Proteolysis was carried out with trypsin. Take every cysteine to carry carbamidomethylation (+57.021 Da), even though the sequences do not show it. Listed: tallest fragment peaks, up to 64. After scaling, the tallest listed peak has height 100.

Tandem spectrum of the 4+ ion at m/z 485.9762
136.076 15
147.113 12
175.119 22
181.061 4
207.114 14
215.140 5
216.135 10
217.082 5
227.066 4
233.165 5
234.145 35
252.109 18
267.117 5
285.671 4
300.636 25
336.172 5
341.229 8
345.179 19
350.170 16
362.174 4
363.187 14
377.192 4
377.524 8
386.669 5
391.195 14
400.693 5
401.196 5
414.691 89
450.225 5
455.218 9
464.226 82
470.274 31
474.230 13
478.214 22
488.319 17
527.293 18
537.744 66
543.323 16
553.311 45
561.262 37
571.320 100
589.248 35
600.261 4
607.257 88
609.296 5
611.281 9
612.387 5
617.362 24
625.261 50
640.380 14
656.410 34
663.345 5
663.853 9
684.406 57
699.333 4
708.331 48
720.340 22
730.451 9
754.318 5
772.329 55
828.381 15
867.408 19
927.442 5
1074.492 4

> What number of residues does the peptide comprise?
16 residues.

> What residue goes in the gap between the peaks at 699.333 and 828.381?
The difference is 129.048, which corresponds to glutamate (E), residue mass 129.043.

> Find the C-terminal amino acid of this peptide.
That is lysine (K).

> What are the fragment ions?
414.69 = b(7)^2 | 607.26 = y(5) | 464.23 = b(8)^2 | 537.74 = b(9)^2 | 234.15 = y(2) | 589.25 = y(5)-H2O | 300.64 = b(5)^2 | 478.21 = y(4) | 720.34 = y(6) | 867.41 = y(7) | 345.18 = y(3)-H2O | 252.11 = b(2) | 350.17 = b(6)^2 | 828.38 = b(7) | 363.19 = y(3) | 147.11 = y(1) | 216.14 = y(2)-H2O | 611.28 = b(10)^2 | 455.22 = b(8)-H2O^2 | 927.44 = b(8) | 217.08 = int(ES) | 1074.49 = b(9) | 600.26 = b(5) | 699.33 = b(6)

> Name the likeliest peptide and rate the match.
HNPHNVEVM(ox)FLEDESK [very high]
Further peaks fit a co-eluting peptide: KDIDHNIESIIR/3 at m/z 484.93, with 175.12 = y(1) | 488.32 = y(4) | 609.30 = b(5) | 617.36 = y(5) | 730.45 = y(6)